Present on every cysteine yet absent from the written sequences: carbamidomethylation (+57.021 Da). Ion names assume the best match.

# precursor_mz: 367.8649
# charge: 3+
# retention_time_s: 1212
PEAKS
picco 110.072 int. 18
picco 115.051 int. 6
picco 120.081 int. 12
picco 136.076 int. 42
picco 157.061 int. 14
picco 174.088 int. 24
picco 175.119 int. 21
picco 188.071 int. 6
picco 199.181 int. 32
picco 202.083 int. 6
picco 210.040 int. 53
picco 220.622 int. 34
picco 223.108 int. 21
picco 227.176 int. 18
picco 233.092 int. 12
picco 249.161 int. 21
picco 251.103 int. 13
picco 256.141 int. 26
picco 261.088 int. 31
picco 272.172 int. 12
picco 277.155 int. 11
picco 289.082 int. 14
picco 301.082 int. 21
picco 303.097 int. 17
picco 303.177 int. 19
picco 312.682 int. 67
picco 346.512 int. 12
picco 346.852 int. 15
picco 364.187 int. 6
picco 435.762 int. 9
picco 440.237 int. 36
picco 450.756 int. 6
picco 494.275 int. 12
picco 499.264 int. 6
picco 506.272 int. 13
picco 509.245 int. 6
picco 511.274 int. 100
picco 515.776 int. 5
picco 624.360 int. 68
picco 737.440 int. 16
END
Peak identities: y1 +R 175.119 | y2 +Q 303.177 | y3 +H 440.237 | y3^2+ 220.622 | y4 +A 511.274 | y4^2+ 256.141 | y5 +L 624.360 | y5^2+ 312.682 | y6 +L 737.440 | y7^2+ +Y 450.756 | y8^2+ +S 494.275 | b2 +NS 202.083 | a2 174.088 | internal LL-CO 199.181 | internal SY-CO 223.108 | internal LL 227.176 | internal SY-H2O 233.092 | internal YL-CO 249.161 | internal SY 251.103 | internal YL 277.155 | internal SYL 364.187 | Imm-H 110.072 | Imm-Y 136.076
Leading candidate: NSYLLAHQR
Conf.: confident
PTMs: none | Calculated mass: 1100.5727 Da | Error: +0.2 ppm | Backbone bonds with an ion: 8 of 8 | Protein: Zinc finger protein 285 (ZNF285, Q96NJ3) | Residues: 552-560 | Neutral mass: 1100.573 Da | Stretches of unproven order: none

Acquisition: Species: Homo sapiens. Recorded for this sample: strain: U2OS; material: cells; method: Q Exactive HF; fraction: F4. Digestion protease: trypsin. Method used for fragmentation: HCD.